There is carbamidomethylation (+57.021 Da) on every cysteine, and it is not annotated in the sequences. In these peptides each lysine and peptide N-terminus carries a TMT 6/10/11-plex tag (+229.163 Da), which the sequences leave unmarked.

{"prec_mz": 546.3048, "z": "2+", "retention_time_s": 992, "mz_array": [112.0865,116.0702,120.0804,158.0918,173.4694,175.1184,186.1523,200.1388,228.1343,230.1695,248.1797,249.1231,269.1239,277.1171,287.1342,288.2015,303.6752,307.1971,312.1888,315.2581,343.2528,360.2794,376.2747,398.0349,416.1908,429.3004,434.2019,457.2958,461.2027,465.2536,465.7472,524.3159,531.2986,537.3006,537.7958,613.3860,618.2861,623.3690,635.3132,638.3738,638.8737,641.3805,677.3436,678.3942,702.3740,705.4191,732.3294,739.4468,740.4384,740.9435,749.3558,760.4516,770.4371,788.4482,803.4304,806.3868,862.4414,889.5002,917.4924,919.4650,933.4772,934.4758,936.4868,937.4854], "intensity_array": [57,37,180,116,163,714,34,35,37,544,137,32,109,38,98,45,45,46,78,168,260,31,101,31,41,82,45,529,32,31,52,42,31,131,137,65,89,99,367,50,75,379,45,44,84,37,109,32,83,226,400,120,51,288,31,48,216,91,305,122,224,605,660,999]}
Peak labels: 112.0865: immonium R-17, 120.0804: immonium F, 158.0918: y1-17, 175.1184: y1, 230.1695: tag ion, 249.1231: internal FE-28, 277.1171: internal FE, 287.1342: y2-17, 315.2581: a1, 343.2528: b1, 429.3004: a2, 434.2019: y3-17, 457.2958: b2, 461.2027: internal PSFE, 537.3006: prec-18^2, 537.7958: prec-17^2, 613.3860: a4, 618.2861: y5-17, 623.3690: b4-18, 635.3132: y5, 641.3805: b4, 732.3294: y6-17, 749.3558: y6, 760.4516: a5, 770.4371: b5-18, 788.4482: b5, 889.5002: a6, 917.4924: b6
Proposed peptides:
* LNPSFER, 99%
Modified residues: only the fixed ones; Formula: C46[13C]4H79N12[15N]O14; Theoretical neutral mass: 1090.5974 Da; Error: -2.2 ppm; Share of listed intensity explained: 54%; Protein match: Folylpolyglutamate synthase (CTHT_0073840, G0SHY7); Location: 291-297; Protein's organism: Chaetomium thermophilum; Order taken from the database: P3-S4

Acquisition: Sample organism: Thermochaetoides thermophila. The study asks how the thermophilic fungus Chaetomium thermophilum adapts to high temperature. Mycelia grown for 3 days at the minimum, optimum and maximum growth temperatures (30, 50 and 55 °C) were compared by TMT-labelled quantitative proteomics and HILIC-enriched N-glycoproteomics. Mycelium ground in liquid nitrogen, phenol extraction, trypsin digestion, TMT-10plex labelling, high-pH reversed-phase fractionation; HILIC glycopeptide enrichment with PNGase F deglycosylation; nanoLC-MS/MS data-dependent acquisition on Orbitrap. Sample conditions: strain: CGMCC 3.17990; material: mycelium; medium: CCM medium; time: 3 days growth; temperature: 30, 50 and 55 °C mixed in one TMT set; fraction: 7. Digestion: trypsin. Acquisition details: instrument Q Exactive Plus, fragmentation HCD.